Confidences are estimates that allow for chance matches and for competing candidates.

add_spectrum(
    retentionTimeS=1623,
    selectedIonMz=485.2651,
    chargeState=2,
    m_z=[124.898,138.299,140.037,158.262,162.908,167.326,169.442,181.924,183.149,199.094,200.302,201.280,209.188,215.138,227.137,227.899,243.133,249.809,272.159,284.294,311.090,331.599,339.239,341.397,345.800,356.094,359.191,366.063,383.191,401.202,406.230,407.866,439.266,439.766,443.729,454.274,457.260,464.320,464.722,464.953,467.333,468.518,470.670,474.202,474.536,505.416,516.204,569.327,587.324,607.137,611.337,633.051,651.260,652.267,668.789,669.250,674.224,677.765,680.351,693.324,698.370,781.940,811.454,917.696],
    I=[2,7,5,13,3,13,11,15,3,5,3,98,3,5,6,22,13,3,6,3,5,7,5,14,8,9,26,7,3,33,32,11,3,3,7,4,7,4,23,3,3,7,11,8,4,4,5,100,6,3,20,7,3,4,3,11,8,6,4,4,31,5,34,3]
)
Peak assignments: 359.191 [y3+ +PDK], 569.327 [y5+ +PI], 698.370 [y6+ +E], 811.454 [y7+ +L], 406.230 [y7++], 272.159 [b3+ +SAL], 401.202 [b4+ +E], 611.337 [b6+ +PI], 383.191 [b4-H2O+]
Assignment: SALEPIPDK
Confidence: 0.85
Close rivals: other, probability 0.15
Molecular formula: C43H72N10O15
Calculated monoisotopic mass: 968.5179 Da
Error: -2.3 ppm
Matched intensity: 38%
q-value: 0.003
Protein: Uncharacterized protein (A0A8R1WL49)
Residues the ladder does not order: S1-A2, P5-I6, P7-K9

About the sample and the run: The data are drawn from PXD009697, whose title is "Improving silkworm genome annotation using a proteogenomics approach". The analysed material came from Bombyx mori. For digestion, trypsin was used. Instrument: LTQ Orbitrap.